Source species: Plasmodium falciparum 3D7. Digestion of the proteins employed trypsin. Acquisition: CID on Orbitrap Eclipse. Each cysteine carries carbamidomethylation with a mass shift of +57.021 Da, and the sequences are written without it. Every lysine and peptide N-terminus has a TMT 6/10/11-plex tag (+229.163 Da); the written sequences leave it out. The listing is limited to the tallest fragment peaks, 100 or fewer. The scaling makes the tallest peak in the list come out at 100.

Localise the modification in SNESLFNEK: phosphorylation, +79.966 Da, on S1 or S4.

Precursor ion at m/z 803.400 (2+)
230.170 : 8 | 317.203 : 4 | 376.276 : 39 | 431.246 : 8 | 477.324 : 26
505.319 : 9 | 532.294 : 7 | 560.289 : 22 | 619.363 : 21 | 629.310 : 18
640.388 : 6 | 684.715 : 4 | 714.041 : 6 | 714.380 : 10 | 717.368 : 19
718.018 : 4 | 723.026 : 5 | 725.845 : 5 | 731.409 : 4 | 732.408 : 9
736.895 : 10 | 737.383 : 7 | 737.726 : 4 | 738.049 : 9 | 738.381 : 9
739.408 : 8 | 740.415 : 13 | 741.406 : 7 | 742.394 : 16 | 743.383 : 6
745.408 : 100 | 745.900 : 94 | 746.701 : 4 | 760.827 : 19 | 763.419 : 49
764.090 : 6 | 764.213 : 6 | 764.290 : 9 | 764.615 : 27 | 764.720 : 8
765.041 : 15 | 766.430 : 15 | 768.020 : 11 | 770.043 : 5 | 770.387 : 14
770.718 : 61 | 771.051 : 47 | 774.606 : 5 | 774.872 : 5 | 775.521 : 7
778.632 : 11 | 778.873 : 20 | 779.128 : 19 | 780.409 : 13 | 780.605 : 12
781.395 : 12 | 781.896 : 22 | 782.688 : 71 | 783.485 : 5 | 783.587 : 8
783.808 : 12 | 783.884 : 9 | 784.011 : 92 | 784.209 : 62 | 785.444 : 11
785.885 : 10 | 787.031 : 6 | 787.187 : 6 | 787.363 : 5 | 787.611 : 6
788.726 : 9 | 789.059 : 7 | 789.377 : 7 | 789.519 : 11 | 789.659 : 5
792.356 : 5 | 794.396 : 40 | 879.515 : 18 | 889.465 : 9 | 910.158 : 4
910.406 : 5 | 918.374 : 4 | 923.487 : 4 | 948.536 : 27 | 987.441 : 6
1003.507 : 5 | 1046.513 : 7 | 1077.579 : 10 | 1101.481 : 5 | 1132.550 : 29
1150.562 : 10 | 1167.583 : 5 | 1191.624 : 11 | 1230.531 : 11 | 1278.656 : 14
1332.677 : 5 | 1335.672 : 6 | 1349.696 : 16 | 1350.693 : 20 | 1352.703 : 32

S4, not S1, is consistent with b2 at 431.246, b3 at 560.289 and y6 at 1046.513. The modified residue is S4: SNES[Phospho]LFNEK.

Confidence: secure
Peak assignments: p-H2O++ = 794.396; y1 = 376.276; b8-H3PO4 = 1132.550; y6-H3PO4 = 948.536; b3 = 560.289; y3 = 619.363; b4-H3PO4 = 629.310; y5 = 879.515; b5-H3PO4 = 742.394; y4 = 766.430; b8 = 1230.531; y8-H3PO4 = 1191.624; y7-H3PO4 = 1077.579; y2 = 505.319; b6-H3PO4 = 889.465; b2 = 431.246; tag ion = 230.170; y6 = 1046.513; a3 = 532.294; b6 = 987.441; b7-H3PO4 = 1003.507; b7 = 1101.481; b1 = 317.203